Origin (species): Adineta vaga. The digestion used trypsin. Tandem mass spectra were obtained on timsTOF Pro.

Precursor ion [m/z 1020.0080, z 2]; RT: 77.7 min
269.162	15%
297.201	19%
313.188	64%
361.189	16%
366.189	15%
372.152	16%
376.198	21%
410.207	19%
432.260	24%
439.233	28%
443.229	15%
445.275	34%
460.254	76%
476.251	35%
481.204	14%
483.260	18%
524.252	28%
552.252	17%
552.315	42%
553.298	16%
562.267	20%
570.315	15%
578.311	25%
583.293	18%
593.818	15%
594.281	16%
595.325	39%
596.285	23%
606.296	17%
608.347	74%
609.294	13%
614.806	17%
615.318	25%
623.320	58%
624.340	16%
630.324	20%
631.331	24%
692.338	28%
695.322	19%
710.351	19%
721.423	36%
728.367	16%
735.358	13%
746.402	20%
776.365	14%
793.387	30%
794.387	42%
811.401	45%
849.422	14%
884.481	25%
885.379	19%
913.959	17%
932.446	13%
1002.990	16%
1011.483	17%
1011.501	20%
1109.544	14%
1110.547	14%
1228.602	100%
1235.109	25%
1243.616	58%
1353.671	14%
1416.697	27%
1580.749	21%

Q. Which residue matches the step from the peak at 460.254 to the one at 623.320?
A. The gap equals 163.066 and corresponds to tyrosine (Y), which has a residue mass of 163.063.

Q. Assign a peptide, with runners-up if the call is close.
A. VNVFYSTPSC(+57.02)YLYALNK (0.85) or VNVFYSTPSC(+57.02)YIYALNK (0.15)

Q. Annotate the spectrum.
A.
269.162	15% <n/a>
297.201	19% <n/a>
313.188	64% <b3>
361.189	16% <int. NVF>
366.189	15% <n/a>
372.152	16% <n/a>
376.198	21% <n/a>
410.207	19% <int. VFY>
432.260	24% <a4>
439.233	28% <n/a>
443.229	15% <b4-NH3>
445.275	34% <y4>
460.254	76% <b4>
476.251	35% <n/a>
481.204	14% <n/a>
483.260	18% <n/a>
524.252	28% <int. NVFY>
552.252	17% <n/a>
552.315	42% <n/a>
553.298	16% <n/a>
562.267	20% <n/a>
570.315	15% <n/a>
578.311	25% <n/a>
583.293	18% <n/a>
593.818	15% <n/a>
594.281	16% <n/a>
595.325	39% <a5>
596.285	23% <n/a>
606.296	17% <b5-NH3>
608.347	74% <y5>
609.294	13% <n/a>
614.806	17% <y10(2+)>
615.318	25% <n/a>
623.320	58% <b5>
624.340	16% <n/a>
630.324	20% <n/a>
631.331	24% <n/a>
692.338	28% <b6-H2O>
695.322	19% <n/a>
710.351	19% <b6>
721.423	36% <y6>
728.367	16% <n/a>
735.358	13% <n/a>
746.402	20% <n/a>
776.365	14% <n/a>
793.387	30% <b7-H2O>
794.387	42% <b7-NH3>
811.401	45% <b7>
849.422	14% <n/a>
884.481	25% <y7>
885.379	19% <n/a>
913.959	17% <n/a>
932.446	13% <n/a>
1002.990	16% <n/a>
1011.483	17% <p-NH3(2+)>
1011.501	20% <n/a>
1109.544	14% <n/a>
1110.547	14% <n/a>
1228.602	100% <y10>
1235.109	25% <n/a>
1243.616	58% <n/a>
1353.671	14% <n/a>
1416.697	27% <y12>
1580.749	21% <n/a>

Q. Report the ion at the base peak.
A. m/z 1228.602: y10, the last 10 residues (PSCYLYALNK), charge 1+.

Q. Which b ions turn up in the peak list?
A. b3, b4, b5, b6 and b7.

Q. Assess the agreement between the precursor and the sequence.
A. That is an error of +7.1 ppm, since the calculated m/z is 1020.0008.